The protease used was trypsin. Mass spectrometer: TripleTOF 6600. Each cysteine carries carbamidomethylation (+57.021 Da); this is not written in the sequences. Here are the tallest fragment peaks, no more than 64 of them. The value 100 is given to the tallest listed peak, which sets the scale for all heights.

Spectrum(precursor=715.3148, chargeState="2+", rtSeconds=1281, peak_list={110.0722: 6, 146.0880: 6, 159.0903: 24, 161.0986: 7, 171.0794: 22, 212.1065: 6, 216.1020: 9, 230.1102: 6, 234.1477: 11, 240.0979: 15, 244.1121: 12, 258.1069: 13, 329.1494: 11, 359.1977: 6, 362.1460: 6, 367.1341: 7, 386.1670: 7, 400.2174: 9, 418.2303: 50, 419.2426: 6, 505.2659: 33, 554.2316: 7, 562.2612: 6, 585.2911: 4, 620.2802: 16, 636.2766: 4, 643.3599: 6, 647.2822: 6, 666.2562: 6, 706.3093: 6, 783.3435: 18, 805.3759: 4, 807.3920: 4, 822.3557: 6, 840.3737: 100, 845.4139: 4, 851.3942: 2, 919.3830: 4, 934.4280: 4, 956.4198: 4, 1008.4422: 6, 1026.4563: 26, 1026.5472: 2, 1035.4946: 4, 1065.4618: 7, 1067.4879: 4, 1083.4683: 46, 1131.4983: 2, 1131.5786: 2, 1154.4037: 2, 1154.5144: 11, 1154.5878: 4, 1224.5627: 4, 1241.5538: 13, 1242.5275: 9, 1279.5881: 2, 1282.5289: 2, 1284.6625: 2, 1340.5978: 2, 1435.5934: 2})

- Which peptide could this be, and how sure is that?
  STSAGWGYDSPSSK (prob. 0.99)

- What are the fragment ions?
  immonium W = 159.0903, b2-H2O = 171.0794, y2 = 234.1477, b3-H2O = 258.1069, b4-H2O = 329.1494, b5-H2O = 386.1670, y4-H2O = 400.2174, y4 = 418.2303, y5 = 505.2659, y6 = 620.2802, b7 = 647.2822, prec-H2O²⁺ = 706.3093, y7 = 783.3435, y8-H2O = 822.3557, y8 = 840.3737, y9-H2O = 1008.4422, y9 = 1026.4563, y10-H2O = 1065.4618, y10 = 1083.4683, y11 = 1154.5144, y12 = 1241.5538

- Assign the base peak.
  For m/z 840.3737, the assignment is y8: the last 8 residues (GYDSPSSK), charge 1+.